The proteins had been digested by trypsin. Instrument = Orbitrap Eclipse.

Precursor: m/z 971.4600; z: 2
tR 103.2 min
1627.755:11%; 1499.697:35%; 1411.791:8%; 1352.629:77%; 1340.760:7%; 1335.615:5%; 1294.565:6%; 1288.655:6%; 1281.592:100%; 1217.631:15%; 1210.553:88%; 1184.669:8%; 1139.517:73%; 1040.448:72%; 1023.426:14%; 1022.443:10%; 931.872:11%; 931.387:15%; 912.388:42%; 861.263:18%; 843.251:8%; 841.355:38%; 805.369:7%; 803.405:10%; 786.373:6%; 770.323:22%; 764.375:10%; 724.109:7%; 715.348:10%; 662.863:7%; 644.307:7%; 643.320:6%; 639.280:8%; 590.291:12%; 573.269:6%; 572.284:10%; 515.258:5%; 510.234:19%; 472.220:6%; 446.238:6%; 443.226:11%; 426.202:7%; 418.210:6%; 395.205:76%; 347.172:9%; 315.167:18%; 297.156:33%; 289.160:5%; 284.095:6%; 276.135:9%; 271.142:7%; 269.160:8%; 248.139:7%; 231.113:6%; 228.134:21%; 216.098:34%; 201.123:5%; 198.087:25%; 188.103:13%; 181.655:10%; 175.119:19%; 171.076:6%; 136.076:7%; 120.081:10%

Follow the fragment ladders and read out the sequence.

From precursor m/z 971.4600 and charge 2+, the neutral mass comes to 1940.905 Da.

y series, reading in from the C-terminus, initial value water plus a proton (19.018):
y1 175.119: +156.101 = R
y3 395.205: +220.086 = possibly G + Y (order not shown)
y4 510.234: +115.029 = D
y5 639.280: +129.046 = E
y7 841.355: +202.075 = possibly A + M, or D + S (order not shown)
y8 912.388: +71.033 = A
y9 1040.448: +128.060 = Q
y10 1139.517: +99.069 = V
y11 1210.553: +71.036 = A
y12 1281.592: +71.039 = A
y13 1352.629: +71.037 = A
y14 1499.697: +147.068 = F
y15 1627.755: +128.058 = Q
MH+ minus the last y ion: 314.16 = possibly K + W, or Q + W (order not shown)

b ladder as read from the N-terminus, with a proton (1.007) as the base:
b2 216.098: +215.091 = possibly N + T, or Q + S (order not shown)
b3 315.167: +99.069 = V
b4 443.226: +128.059 = Q
b5 590.291: +147.065 = F
b? 803.405: +213.114 = possibly G + R, or N + V (order not shown)

Reading, N- to C-terminus: <215.091>VQFAAAVQA<202.075>ED<220.086>R (unresolved stretches are given as masses).

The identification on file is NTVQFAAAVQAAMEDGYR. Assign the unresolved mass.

The gap of 215.091 is NT, calculated 215.091.
The gap of 202.075 is AM, calculated 202.078.
The gap of 220.086 is GY, calculated 220.085.
Peptide mass: 1940.905 Da (calculated).

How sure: 0.99
Ions assigned:
mz,ion
120.081,imm(F)
136.076,imm(Y)
175.119,y1
188.103,a2
198.087,b2-18
201.123,int. TV
216.098,b2
228.134,int. VQ
248.139,int. QF-28
271.142,int. QAA
276.135,int. QF
297.156,b3-18
315.167,b3
347.172,int. QFA
395.205,y3
418.210,int. QFAA
426.202,b4-17
443.226,b4
446.238,int. VQFA
510.234,y4
572.284,b5-18
573.269,b5-17
590.291,b5
639.280,y5
643.320,b6-18
644.307,b6-17
715.348,b7-17
786.373,b8-17
803.405,b8
805.369,y15-18^2
841.355,y7
912.388,y8
1022.443,y9-18
1023.426,y9-17
1040.448,y9
1139.517,y10
1210.553,y11
1281.592,y12
1352.629,y13
1499.697,y14
1627.755,y15